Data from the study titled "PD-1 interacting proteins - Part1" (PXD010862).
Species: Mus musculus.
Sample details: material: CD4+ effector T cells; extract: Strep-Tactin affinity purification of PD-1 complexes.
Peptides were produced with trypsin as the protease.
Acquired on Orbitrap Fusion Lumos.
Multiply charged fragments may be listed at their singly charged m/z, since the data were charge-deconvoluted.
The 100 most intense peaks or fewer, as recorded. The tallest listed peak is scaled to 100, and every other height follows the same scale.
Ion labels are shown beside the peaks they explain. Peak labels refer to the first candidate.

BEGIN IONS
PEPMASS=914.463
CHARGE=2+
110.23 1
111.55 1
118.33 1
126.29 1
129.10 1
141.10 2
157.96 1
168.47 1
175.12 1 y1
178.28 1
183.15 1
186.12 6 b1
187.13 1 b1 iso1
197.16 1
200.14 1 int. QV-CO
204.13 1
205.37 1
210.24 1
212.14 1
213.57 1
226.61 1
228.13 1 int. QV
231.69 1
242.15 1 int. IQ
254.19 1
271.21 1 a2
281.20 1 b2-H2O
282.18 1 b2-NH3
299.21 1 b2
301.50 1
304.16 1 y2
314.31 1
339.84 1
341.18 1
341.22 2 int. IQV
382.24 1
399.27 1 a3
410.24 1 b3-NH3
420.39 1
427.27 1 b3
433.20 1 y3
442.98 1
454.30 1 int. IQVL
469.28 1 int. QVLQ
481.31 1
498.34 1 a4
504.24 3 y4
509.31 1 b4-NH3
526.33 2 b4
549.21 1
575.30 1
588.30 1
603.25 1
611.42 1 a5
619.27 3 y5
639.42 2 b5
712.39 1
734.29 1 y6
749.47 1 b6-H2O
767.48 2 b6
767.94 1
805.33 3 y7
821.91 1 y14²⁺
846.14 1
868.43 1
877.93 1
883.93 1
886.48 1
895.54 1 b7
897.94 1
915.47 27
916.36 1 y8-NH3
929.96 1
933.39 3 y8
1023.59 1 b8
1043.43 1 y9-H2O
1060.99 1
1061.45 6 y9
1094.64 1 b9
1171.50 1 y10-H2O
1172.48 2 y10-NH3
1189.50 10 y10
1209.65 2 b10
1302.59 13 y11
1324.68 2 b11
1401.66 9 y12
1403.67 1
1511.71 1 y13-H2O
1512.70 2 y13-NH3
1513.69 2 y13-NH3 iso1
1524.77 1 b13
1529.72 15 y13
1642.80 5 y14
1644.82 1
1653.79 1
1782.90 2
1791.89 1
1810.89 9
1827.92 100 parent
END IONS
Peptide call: [+57.0215]-KIQVLQQQADDAEER 70% or K[+57.0215]IQVLQQQADDAEER 20%